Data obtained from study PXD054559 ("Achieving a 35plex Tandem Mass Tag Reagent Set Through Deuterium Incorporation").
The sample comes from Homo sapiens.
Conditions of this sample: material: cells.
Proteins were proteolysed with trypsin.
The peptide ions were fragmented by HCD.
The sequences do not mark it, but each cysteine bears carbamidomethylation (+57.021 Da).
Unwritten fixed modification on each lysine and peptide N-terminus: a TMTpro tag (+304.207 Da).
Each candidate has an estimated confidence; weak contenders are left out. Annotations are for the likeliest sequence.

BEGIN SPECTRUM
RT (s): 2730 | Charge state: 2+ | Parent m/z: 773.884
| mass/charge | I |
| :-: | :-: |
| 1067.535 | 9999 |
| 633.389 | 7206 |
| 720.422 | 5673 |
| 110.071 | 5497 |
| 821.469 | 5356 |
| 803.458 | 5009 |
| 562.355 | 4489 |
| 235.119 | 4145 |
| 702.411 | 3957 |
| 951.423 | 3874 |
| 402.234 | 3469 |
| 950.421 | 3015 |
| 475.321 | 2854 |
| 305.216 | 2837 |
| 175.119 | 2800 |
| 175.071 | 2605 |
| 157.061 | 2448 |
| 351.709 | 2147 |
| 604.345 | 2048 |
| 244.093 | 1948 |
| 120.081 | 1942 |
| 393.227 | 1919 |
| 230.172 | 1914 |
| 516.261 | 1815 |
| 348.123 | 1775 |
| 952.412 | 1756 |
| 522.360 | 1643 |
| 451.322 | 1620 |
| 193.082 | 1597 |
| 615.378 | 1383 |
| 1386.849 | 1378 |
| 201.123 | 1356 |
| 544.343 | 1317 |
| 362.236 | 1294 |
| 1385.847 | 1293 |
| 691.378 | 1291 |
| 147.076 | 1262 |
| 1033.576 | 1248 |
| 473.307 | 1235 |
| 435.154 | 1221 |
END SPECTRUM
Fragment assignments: y2 +SS at 193.082, b1 +G at 362.236, b2 +L at 475.321, b3 +S at 562.355, b4 +A at 633.389, b5 +S at 720.422, b6 +T at 821.469, b8 +MD at 1067.535, y2-H2O at 175.071, b3-H2O at 544.343, b4-H2O at 615.378, b5-H2O at 702.411, b6-H2O at 803.458, internal LS at 201.123, internal TMD at 348.123, internal STMD at 435.154, intact tag at 305.216
Candidates, best first:
* GLSASTMDLSSSS | very high
Formula: C56[13C]7H108N14[15N]2O26S; Matched intensity: 54%; Bond coverage: 8 of 12; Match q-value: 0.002; Protein's organism: Homo sapiens; Neutral mass: 1545.753 Da; Order not fixed by the main ion series: M7-D8, L9-S11